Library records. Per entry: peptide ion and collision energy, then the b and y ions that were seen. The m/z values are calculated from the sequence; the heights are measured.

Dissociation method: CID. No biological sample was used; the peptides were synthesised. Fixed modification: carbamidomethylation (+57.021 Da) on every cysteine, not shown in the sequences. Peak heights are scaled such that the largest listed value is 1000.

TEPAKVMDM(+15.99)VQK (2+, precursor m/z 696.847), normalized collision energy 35
'231.098': 14 "b2"
'275.171': 14 "y2"
'313.679': 2 "b6^2+"
'328.150': 9 "b3"
'374.240': 20 "y3"
'384.175': 16 "y6^2+"
'399.187': 25 "b4"
'433.709': 4 "y7^2+"
'497.757': 55 "y8^2+"
'521.275': 419 "y4"
'527.282': 61 "b5"
'533.275': 21 "y9^2+"
'559.765': 22 "b10^2+"
'581.802': 1000 "y10^2+"
'626.351': 65 "b6"
'636.302': 60 "y5"
'646.323': 41 "y11^2+"
'757.391': 25 "b7"
'767.343': 96 "y6"
'866.411': 150 "y7"
'872.418': 366 "b8"
'994.506': 25 "y8"
'1019.454': 10 "b9"
'1065.543': 14 "y9"
'1118.522': 15 "b10"
'1162.596': 64 "y10"
'1246.581': 34 "b11"

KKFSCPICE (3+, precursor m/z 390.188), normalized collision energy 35
'129.102': 15 "b2^2+"
'148.060': 200 "y1"
'246.152': 1 "b4^2+"
'257.197': 2 "b2"
'308.091': 94 "y2"
'326.168': 27 "b5^2+"
'404.266': 2 "b3"
'421.175': 2 "y3"
'431.236': 375 "b7^2+"
'491.298': 6 "b4"
'511.252': 1000 "b8^2+"
'518.228': 8 "y4"
'520.731': 93 "y8^2+"
'651.328': 2 "b5"
'678.259': 2 "y5"
'765.291': 1 "y6"
'861.465': 1 "b7"

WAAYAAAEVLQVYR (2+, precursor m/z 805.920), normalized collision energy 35
'258.124': 56 "b2"
'329.161': 165 "b3"
'338.182': 308 "y2"
'437.251': 417 "y3"
'453.756': 1 "y7^2+"
'492.224': 96 "b4"
'524.793': 5 "y9^2+"
'560.311': 3 "y10^2+"
'563.261': 163 "b5"
'565.309': 1000 "y4"
'634.298': 238 "b6"
'677.362': 80 "y12^2+"
'678.393': 653 "y5"
'705.336': 219 "b7"
'777.462': 433 "y6"
'834.378': 187 "b8"
'906.504': 457 "y7"
'933.446': 430 "b9"
'977.541': 646 "y8"
'1046.531': 691 "b10"
'1048.579': 588 "y9"
'1119.616': 492 "y10"
'1174.589': 325 "b11"
'1273.658': 358 "b12"
'1282.679': 229 "y11"
'1353.716': 198 "y12"
'1424.753': 11 "y13"
'1436.721': 248 "b13"

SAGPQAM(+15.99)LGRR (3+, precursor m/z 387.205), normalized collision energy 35
'159.076': 89 "b2"
'166.114': 1 "y2^2+"
'175.119': 3 "y1"
'194.624': 1 "y3^2+"
'216.098': 14 "b3"
'251.166': 5 "y4^2+"
'313.151': 3 "b4"
'324.684': 2 "y5^2+"
'331.220': 1 "y2"
'360.203': 18 "y6^2+"
'388.242': 1 "y3"
'424.232': 12 "y7^2+"
'441.209': 4 "b5"
'472.758': 73 "y8^2+"
'493.248': 4 "b10^2+"
'501.269': 11 "y9^2+"
'501.326': 1000 "y4"
'512.246': 1 "b6"
'536.788': 46 "y10^2+"
'648.361': 1 "y5"
'659.282': 1 "b7"
'772.366': 1 "b8"
'829.387': 1 "b9"

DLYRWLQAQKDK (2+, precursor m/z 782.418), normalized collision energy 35
'229.118': 3 "b2"
'262.140': 42 "y2"
'390.235': 51 "y3"
'392.182': 3 "b3"
'424.227': 3 "b6^2+"
'488.256': 18 "b7^2+"
'518.293': 23 "y4"
'523.775': 37 "b8^2+"
'548.283': 84 "b4"
'586.830': 16 "y9^2+"
'587.804': 12 "b9^2+"
'589.330': 112 "y5"
'651.851': 104 "b10^2+"
'668.362': 67 "y10^2+"
'709.365': 1000 "b11^2+"
'717.389': 79 "y6"
'724.904': 552 "y11^2+"
'734.362': 105 "b5"
'830.473': 54 "y7"
'847.446': 222 "b6"
'975.505': 294 "b7"
'1016.552': 62 "y8"
'1046.542': 207 "b8"
'1172.653': 15 "y9"
'1174.600': 334 "b9"
'1302.695': 128 "b10"
'1335.717': 4 "y10"
'1417.722': 31 "b11"

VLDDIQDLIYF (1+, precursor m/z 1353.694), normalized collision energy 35
'442.234': 6 "y3"
'443.214': 17 "b4"
'555.318': 8 "y4"
'556.298': 41 "b5"
'670.345': 18 "y5"
'684.356': 89 "b6"
'798.403': 53 "y6"
'799.383': 88 "b7"
'911.487': 19 "y7"
'912.467': 454 "b8"
'1025.551': 922 "b9"
'1026.514': 33 "y8"
'1141.541': 17 "y9"
'1188.615': 1000 "b10"
'1254.625': 3 "y10"

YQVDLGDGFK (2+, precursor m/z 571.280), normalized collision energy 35
'262.129': 4 "y5^2+"
'292.129': 432 "b2"
'294.181': 9 "y2"
'351.203': 35 "y3"
'376.185': 4 "y7^2+"
'391.198': 101 "b3"
'466.230': 24 "y4"
'489.748': 47 "y9^2+"
'506.225': 40 "b4"
'523.251': 106 "y5"
'619.309': 34 "b5"
'636.335': 79 "y6"
'676.330': 7 "b6"
'751.362': 322 "y7"
'791.357': 30 "b7"
'848.378': 4 "b8"
'850.430': 1000 "y8"
'978.489': 19 "y9"
'995.447': 17 "b9"